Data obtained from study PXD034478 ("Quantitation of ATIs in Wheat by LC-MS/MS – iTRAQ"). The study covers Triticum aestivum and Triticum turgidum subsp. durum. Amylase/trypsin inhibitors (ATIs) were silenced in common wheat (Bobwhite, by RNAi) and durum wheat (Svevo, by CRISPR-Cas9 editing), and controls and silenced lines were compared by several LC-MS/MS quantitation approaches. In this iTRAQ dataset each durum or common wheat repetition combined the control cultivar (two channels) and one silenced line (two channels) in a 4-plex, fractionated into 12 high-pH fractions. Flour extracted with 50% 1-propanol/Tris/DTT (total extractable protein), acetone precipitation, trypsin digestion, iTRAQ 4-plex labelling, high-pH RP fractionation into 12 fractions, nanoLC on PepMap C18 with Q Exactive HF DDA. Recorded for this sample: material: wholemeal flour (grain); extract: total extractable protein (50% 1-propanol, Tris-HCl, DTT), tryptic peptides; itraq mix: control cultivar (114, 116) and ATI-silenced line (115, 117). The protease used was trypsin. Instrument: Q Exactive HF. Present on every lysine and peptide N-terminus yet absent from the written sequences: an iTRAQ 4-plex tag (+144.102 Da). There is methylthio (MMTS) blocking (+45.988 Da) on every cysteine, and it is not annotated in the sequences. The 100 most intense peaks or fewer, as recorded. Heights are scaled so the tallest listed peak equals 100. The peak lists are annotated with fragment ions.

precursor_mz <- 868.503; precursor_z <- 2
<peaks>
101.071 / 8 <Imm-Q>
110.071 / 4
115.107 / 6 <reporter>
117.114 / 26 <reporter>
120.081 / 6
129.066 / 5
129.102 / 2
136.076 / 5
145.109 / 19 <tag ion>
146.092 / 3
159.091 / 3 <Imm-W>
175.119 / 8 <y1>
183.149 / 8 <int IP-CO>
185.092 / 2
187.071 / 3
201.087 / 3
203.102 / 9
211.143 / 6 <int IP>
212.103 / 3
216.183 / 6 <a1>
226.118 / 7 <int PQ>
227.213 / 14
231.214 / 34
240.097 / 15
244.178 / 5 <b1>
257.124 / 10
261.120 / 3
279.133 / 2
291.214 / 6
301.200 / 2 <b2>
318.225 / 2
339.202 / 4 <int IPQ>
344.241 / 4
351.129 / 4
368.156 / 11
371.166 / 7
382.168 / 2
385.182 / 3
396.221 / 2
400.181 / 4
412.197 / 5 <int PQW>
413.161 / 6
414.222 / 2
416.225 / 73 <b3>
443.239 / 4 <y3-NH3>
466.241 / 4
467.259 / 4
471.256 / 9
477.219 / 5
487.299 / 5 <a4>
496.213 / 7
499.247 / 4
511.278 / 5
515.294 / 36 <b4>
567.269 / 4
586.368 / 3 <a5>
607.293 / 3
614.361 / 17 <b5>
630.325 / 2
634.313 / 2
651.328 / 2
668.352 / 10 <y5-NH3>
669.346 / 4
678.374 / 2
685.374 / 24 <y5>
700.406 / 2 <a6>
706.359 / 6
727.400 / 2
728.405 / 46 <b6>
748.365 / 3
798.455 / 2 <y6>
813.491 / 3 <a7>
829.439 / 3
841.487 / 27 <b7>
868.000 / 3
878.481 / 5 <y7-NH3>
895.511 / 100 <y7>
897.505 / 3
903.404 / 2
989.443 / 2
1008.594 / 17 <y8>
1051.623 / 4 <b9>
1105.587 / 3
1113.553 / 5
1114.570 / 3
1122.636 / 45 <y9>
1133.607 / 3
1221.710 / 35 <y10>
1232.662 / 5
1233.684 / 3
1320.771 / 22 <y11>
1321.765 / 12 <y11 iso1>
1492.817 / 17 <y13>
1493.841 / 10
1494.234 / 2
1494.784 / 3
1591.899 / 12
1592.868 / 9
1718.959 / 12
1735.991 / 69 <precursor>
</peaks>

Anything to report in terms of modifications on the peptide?
No reportable modification.

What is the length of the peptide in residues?
Residue count: 14.

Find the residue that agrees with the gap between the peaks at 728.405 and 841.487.
The residue matching the gap of 113.082 is leucine or isoleucine (L/I), residue mass 113.084.

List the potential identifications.
VGDVVNIPIPQWVR (confidence 0.99)

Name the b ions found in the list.
b1, b2, b3, b4, b5, b6, b7 and b9.

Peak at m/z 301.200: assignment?
At m/z 301.200: b2, corresponding to the first 2 residues (VG), charge 1+.

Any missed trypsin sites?
Count: 0.